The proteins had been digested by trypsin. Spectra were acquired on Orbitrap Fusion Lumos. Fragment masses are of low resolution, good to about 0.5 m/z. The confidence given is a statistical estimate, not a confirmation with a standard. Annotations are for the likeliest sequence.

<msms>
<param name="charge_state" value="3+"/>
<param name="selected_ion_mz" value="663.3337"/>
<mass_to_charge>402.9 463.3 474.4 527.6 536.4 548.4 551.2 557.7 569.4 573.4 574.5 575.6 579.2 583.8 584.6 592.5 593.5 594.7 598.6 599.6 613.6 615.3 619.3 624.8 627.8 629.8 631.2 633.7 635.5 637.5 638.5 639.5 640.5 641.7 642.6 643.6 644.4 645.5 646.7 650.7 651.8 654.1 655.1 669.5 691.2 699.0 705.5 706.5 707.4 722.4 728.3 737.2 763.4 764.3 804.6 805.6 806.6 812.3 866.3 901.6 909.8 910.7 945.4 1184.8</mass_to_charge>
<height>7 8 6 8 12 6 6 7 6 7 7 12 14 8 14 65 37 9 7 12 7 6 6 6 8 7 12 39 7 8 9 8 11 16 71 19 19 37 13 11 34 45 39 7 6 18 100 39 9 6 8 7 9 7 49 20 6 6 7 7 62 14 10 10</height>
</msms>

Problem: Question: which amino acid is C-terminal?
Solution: That is lysine (K).

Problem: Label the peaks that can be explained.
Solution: 463.3 = y4 | 592.5 = y5 | 705.5 = y6 | 804.6 = y7 | 402.9 = y7++ | 737.2 = y13++ | 866.3 = y15++ | 909.8 = y16++ | 945.4 = y17++ | 644.4 = b6 | 536.4 = b10++ | 1184.8 = b11 | 642.6 = b12++ | 699.0 = b13++ | 763.4 = b14++ | 633.7 = b12-H2O++ | 706.5 = y6 13C | 805.6 = y7 13C

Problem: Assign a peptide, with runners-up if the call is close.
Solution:
#1 VASEEKPTNDLVIEDNSK (prob. 99%)

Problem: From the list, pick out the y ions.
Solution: y4, y5, y6, y7, y13, y15, y16 and y17.